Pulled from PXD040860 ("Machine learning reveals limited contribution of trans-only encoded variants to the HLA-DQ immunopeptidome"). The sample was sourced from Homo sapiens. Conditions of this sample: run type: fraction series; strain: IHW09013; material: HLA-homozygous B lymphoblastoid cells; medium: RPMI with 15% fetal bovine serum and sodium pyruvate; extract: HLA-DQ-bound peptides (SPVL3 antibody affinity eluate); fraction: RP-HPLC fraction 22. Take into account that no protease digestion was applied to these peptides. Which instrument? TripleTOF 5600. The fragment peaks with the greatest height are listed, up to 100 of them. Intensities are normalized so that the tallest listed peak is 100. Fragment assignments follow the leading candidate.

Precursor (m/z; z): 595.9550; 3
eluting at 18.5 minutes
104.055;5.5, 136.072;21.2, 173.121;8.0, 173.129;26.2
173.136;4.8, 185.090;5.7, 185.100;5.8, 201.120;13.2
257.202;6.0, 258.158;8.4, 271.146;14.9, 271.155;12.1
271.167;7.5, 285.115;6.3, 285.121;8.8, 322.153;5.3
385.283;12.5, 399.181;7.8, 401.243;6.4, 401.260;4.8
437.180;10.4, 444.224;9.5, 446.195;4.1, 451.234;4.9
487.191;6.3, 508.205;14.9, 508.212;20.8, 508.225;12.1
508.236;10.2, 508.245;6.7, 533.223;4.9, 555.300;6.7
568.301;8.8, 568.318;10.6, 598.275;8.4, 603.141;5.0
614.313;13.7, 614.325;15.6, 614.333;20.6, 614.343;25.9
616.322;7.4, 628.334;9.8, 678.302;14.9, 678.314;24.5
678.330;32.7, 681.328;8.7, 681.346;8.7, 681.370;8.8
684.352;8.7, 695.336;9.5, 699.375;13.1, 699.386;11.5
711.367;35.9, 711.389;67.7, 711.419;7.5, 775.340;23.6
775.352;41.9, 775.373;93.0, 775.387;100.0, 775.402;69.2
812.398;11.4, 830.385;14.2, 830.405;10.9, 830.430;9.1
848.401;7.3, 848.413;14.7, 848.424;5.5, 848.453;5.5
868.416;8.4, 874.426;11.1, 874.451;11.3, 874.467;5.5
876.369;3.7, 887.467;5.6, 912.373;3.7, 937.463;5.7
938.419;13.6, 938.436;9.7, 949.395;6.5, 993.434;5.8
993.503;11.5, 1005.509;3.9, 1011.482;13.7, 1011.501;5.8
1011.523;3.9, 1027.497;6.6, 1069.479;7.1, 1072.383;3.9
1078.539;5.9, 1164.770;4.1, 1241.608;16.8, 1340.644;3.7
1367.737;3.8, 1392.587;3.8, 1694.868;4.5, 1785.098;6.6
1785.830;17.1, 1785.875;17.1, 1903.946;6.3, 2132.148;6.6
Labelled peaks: {"322.153": "y2", "437.180": "y3", "508.212": "y4", "678.330": "y6", "775.373": "y7", "938.436": "y8", "1069.479": "y9", "201.120": "b2", "401.243": "b4", "616.322": "b7", "848.413": "b9", "1011.482": "b10", "258.158": "y2-CH4SO", "444.224": "y4-CH4SO", "614.325": "y6-CH4SO", "711.367": "y7-CH4SO", "874.426": "y8-CH4SO", "699.375": "b8-H2O", "830.405": "b9-H2O", "173.129": "a2", "1785.830": "precursor", "104.055": "immonium M"}
Likeliest peptide: TVLSGGTTMYPGIADRM[+15.9949] 0.99
Backbone bonds with an ion: 10 of 16
Order taken from the database: T1-V2, L3-S4, G5-T7, G12-I13, R16-M17